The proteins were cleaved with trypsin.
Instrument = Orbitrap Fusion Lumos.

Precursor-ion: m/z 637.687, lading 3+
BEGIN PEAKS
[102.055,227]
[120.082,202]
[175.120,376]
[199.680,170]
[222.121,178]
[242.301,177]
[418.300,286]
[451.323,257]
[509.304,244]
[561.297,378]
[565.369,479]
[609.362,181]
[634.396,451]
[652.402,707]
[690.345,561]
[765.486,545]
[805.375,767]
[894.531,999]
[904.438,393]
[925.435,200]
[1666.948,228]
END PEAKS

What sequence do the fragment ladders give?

Precursor m/z = 637.687, charge = 3+, neutral mass = 1910.039 Da.

y series, read from the C-terminus, beginning at water plus a proton (19.018):
y1 175.120: +156.102 = R
y 561.297: +386.177 = a gap that this step does not resolve
y 690.345: +129.048 = E
y 805.375: +115.030 = D
y 904.438: +99.063 = V
Whole peptide (MH+) minus the last y ion: 1006.61 = a gap that this step does not resolve

The b series goes from the N-terminus, and its starting value is a proton (1.007):
b1 418.300: +417.293 = L/I with the terminal +304.21
b2 565.369: +147.069 = F
b3 652.402: +87.033 = S
b4 765.486: +113.084 = L/I
b5 894.531: +129.045 = E

The complement of y 904.438 lies 113.08 from b 894.531: L/I

Putting the steps together: [+304.2071]-LFSLELVDE<386.177>R. This is not a full sequence. Mass does not tell L from I, so L stands for either.

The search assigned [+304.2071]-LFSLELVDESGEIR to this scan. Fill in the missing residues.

SGEI weighs 386.180, for the gap of 386.177.
Total: 1910.032 Da calculated, 1910.039 Da from the precursor.

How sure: confident, 99%
Assignments:
  102.055 imm. E
  120.082 imm. F
  175.120 y1
  418.300 b1
  561.297 y5
  565.369 b2
  634.396 b3-H2O
  652.402 b3
  690.345 y6
  765.486 b4
  805.375 y7
  894.531 b5
  904.438 y8